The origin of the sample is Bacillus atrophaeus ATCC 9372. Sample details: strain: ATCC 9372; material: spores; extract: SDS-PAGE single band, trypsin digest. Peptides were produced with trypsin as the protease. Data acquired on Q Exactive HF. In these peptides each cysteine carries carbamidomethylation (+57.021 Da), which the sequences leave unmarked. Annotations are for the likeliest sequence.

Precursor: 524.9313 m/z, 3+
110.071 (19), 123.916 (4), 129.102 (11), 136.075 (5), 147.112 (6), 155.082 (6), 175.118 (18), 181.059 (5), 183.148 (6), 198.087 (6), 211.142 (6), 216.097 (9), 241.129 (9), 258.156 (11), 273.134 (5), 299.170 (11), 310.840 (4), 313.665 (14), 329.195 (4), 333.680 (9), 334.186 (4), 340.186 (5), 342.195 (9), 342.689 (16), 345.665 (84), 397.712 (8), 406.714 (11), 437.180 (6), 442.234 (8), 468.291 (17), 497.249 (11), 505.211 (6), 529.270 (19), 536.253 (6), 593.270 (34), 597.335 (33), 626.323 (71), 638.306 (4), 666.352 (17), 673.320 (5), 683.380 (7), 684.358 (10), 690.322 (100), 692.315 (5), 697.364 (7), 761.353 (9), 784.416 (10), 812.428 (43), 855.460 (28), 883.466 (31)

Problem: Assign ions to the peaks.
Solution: y1 = 175.12, y3 = 437.18, y4 = 536.25, y5 = 593.27, y6 = 690.32, y6++ = 345.67, y7 = 761.35, b2 = 258.16, b4 = 468.29, b5 = 597.34, b5++ = 299.17, b6 = 684.36, b6++ = 342.69, b7 = 812.43, b7++ = 406.71, b8 = 883.47, b8++ = 442.23, y5-CH4SO = 529.27, y6-CH4SO = 626.32, y6-CH4SO++ = 313.67, y7-CH4SO = 697.36, b2-NH3 = 241.13, b6-H2O = 666.35, b6-H2O++ = 333.68, b7-H2O++ = 397.71, a8 = 855.46, int(PG) = 155.08, int(PI-CO) = 183.15, int(SQ-H2O) = 198.09, int(PI) = 211.14, int(SQ) = 216.10, int(PIE) = 340.19

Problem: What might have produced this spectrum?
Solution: TRPIESQAPGVM[Oxidation]DR
Assignment confidence: 99%

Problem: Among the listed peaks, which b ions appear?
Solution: b2, b4, b5, b6, b7 and b8.